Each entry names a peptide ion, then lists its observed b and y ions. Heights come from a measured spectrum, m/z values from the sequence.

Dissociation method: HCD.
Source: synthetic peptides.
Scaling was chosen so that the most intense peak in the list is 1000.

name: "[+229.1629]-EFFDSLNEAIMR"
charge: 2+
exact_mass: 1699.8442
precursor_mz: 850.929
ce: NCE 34
mz: [175.119, 359.213, 490.281, 506.281, 653.350, 733.366, 768.377, 855.409, 933.482, 968.493, 1048.509, 1082.536, 1195.578, 1211.578, 1282.615, 1342.646]
ab: [600, 580, 310, 280, 160, 100, 800, 210, 1000, 180, 260, 150, 160, 230, 170, 400]
ann: ["y(1)", "b(1)", "y(4)", "b(2)", "b(3)", "y(6)", "b(4)", "b(5)", "y(8)", "b(6)", "y(9)", "b(7)", "y(10)", "b(8)", "b(9)", "y(11)"]

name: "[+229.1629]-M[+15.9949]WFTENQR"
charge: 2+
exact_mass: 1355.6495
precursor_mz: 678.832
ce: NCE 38
mz: [175.119, 303.178, 377.206, 417.220, 546.263, 563.285, 710.353, 794.379, 811.401, 940.444, 980.458, 1054.487]
ab: [1000, 190, 230, 620, 360, 100, 60, 210, 30, 30, 300, 10]
ann: ["y(1)", "y(2)", "b(1)", "y(3)", "y(4)", "b(2)", "b(3)", "y(6)", "b(4)", "b(5)", "y(7)", "b(6)"]

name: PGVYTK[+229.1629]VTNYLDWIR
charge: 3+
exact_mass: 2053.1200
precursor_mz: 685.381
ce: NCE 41
mz: [155.081, 175.119, 254.150, 288.203, 417.213, 438.263, 474.282, 487.797, 589.309, 702.393, 768.940, 819.464, 865.457, 900.996, 950.530, 979.041, 979.500, 1080.547, 1179.616]
ab: [1000, 410, 380, 100, 30, 40, 680, 20, 110, 100, 70, 140, 100, 110, 30, 90, 170, 160, 60]
ann: ["b(2)", "y(1)", "b(3)", "y(2)", "b(4)", "b(6)^2", "y(3)", "b(7)^2", "y(4)", "y(5)", "y(10)^2", "y(11)^2", "y(6)", "y(12)^2", "y(13)^2", "y(14)^2", "y(7)", "y(8)", "y(9)"]

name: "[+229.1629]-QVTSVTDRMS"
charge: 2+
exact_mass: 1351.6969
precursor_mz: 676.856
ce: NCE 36
mz: [237.090, 358.229, 393.191, 457.297, 558.345, 558.814, 624.334, 645.377, 744.445, 795.367, 845.493, 896.414, 960.520, 995.483]
ab: [91, 909, 1000, 364, 273, 818, 273, 455, 364, 182, 182, 364, 455, 455]
ann: ["y(2)", "b(1)", "y(3)", "b(2)", "b(3)", "b(8)^2", "b(9)^2", "b(4)", "b(5)", "y(7)", "b(6)", "y(8)", "b(7)", "y(9)"]

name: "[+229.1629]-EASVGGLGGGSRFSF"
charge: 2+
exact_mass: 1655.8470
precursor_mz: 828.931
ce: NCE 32
mz: [166.086, 253.118, 359.213, 400.187, 430.250, 517.282, 556.288, 616.350, 629.341, 643.320, 673.372, 700.341, 702.875, 730.393, 746.391, 757.363, 814.384]
ab: [94, 188, 1000, 35, 541, 812, 47, 376, 376, 35, 224, 47, 71, 553, 177, 59, 224]
ann: ["y(1)", "y(2)", "b(1)", "y(3)", "b(2)", "b(3)", "y(4)", "b(4)", "b(12)^2", "y(5)", "b(5)", "y(6)", "b(13)^2", "b(6)", "b(14)^2", "y(7)", "y(8)"]

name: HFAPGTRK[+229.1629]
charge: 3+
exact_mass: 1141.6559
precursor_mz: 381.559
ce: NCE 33
mz: [266.692, 285.135, 356.172, 376.276, 394.253, 429.772, 503.306, 510.246, 787.499]
ab: [10, 180, 40, 80, 230, 580, 1000, 20, 30]
ann: ["y(2)^2", "b(2)", "b(3)", "y(1)", "y(5)^2", "y(6)^2", "y(7)^2", "b(5)", "y(5)"]

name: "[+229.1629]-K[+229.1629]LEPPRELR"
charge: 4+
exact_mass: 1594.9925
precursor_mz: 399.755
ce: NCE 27
mz: [175.119, 288.203, 294.218, 350.760, 384.230, 393.925, 415.281, 417.246, 436.940, 463.807, 474.634, 505.293]
ab: [60, 120, 40, 100, 930, 60, 1000, 60, 130, 50, 50, 20]
ann: ["y(1)", "y(2)", "b(1)^2", "b(2)^2", "y(6)^2", "b(6)^3", "b(3)^2", "y(3)", "b(7)^3", "b(4)^2", "b(8)^3", "y(8)^2"]

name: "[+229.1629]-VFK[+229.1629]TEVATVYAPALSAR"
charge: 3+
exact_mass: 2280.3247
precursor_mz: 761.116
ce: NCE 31
mz: [175.119, 307.685, 329.239, 333.188, 343.203, 417.286, 446.272, 467.810, 476.307, 517.309, 532.331, 581.865, 614.362, 617.384, 667.908, 685.399, 717.442, 798.974, 834.492, 848.462, 903.520, 918.537, 947.531, 975.079, 977.054, 1048.579, 1054.114, 1119.616, 1162.724, 1218.684, 1233.761, 1334.808, 1347.727, 1433.877, 1448.774, 1596.940, 1667.977]
ab: [210, 90, 250, 40, 20, 90, 20, 80, 50, 20, 890, 710, 590, 730, 1000, 370, 920, 610, 770, 940, 50, 100, 270, 50, 450, 420, 90, 480, 30, 290, 60, 30, 60, 30, 70, 30, 30]
ann: ["y(1)", "y(6)^2", "b(1)", "y(3)", "y(7)^2", "b(3)^2", "y(4)", "b(4)^2", "b(2)", "y(5)", "b(5)^2", "b(6)^2", "y(6)", "b(7)^2", "b(8)^2", "y(7)", "b(9)^2", "b(10)^2", "b(11)^2", "y(8)", "y(15)^2", "b(13)^2", "y(9)", "b(14)^2", "y(16)^2", "y(10)", "b(16)^2", "y(11)", "b(6)", "y(12)", "b(7)", "b(8)", "y(13)", "b(9)", "y(14)", "b(10)", "b(11)"]

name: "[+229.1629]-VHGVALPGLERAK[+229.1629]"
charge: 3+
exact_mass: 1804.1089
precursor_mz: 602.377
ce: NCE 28
mz: [262.163, 302.211, 311.697, 329.239, 347.216, 366.732, 376.276, 403.758, 423.274, 447.313, 452.284, 466.298, 480.795, 500.311, 523.319, 556.853, 592.372, 601.858, 603.414, 622.387, 641.906, 670.417, 679.909, 693.424, 715.427, 732.457, 738.946, 806.509, 902.562, 960.583, 999.615, 1112.699, 1183.736, 1202.709, 1282.804, 1339.826, 1476.885]
ab: [50, 140, 130, 460, 330, 10, 150, 50, 10, 140, 20, 170, 30, 210, 110, 50, 130, 130, 30, 130, 90, 540, 80, 240, 120, 20, 1000, 250, 40, 20, 480, 70, 180, 30, 40, 140, 20]
ann: ["b(3)^2", "y(3)^2", "b(4)^2", "b(1)", "b(5)^2", "y(4)^2", "y(1)", "b(6)^2", "y(5)^2", "y(2)", "b(7)^2", "b(2)", "b(8)^2", "y(7)^2", "b(3)", "y(8)^2", "y(9)^2", "b(10)^2", "y(3)", "b(4)", "y(10)^2", "y(11)^2", "b(11)^2", "b(5)", "b(12)^2", "y(4)", "y(12)^2", "b(6)", "y(6)", "b(8)", "y(7)", "y(8)", "y(9)", "b(10)", "y(10)", "y(11)", "y(12)"]

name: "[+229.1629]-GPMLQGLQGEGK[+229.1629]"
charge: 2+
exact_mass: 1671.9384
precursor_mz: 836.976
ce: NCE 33
mz: [287.192, 376.276, 384.244, 433.297, 515.285, 562.340, 619.361, 628.369, 693.884, 747.420, 756.428, 813.449, 860.504, 917.525, 926.533, 1045.584, 1054.592, 1111.613, 1158.668, 1240.656, 1289.708, 1297.677, 1386.761]
ab: [610, 390, 100, 1000, 560, 160, 690, 660, 120, 370, 640, 300, 170, 690, 290, 290, 210, 50, 140, 190, 30, 50, 100]
ann: ["b(1)", "y(1)", "b(2)", "y(2)", "b(3)", "y(3)", "y(4)", "b(4)", "y(11)^2", "y(5)", "b(5)", "b(6)", "y(6)", "y(7)", "b(7)", "y(8)", "b(8)", "b(9)", "y(9)", "b(10)", "y(10)", "b(11)", "y(11)"]

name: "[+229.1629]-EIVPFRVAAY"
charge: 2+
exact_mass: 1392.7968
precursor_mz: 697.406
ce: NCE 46
mz: [182.081, 253.118, 359.213, 472.297, 486.297, 535.832, 571.365, 579.325, 668.418, 726.393, 815.486, 823.446, 922.515, 1035.599]
ab: [100, 40, 680, 720, 60, 10, 1000, 40, 30, 20, 80, 180, 70, 100]
ann: ["y(1)", "y(2)", "b(1)", "b(2)", "b(6)^2", "b(7)^2", "b(3)", "y(5)", "b(4)", "y(6)", "b(5)", "y(7)", "y(8)", "y(9)"]

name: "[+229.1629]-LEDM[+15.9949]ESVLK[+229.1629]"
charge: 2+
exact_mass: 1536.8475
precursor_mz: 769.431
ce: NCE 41
mz: [343.254, 376.276, 472.297, 489.360, 587.324, 588.428, 675.460, 734.359, 804.503, 863.402, 950.434, 1049.502]
ab: [440, 740, 380, 510, 1000, 210, 280, 20, 150, 30, 40, 10]
ann: ["b(1)", "y(1)", "b(2)", "y(2)", "b(3)", "y(3)", "y(4)", "b(4)", "y(5)", "b(5)", "b(6)", "b(7)"]

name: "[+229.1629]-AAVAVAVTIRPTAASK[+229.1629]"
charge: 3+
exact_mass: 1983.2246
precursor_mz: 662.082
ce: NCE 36
mz: [301.207, 372.244, 376.276, 463.308, 471.313, 534.345, 542.350, 591.382, 605.382, 641.418, 672.414, 712.456, 757.467, 803.482, 807.001, 811.524, 842.520]
ab: [667, 667, 333, 167, 500, 167, 667, 500, 167, 667, 333, 667, 500, 1000, 167, 333, 500]
ann: ["b(1)", "b(2)", "y(1)", "y(2)", "b(3)", "y(3)", "b(4)", "b(10)^2", "y(4)", "b(5)", "y(11)^2", "b(6)", "y(13)^2", "y(6)", "y(14)^2", "b(7)", "y(15)^2"]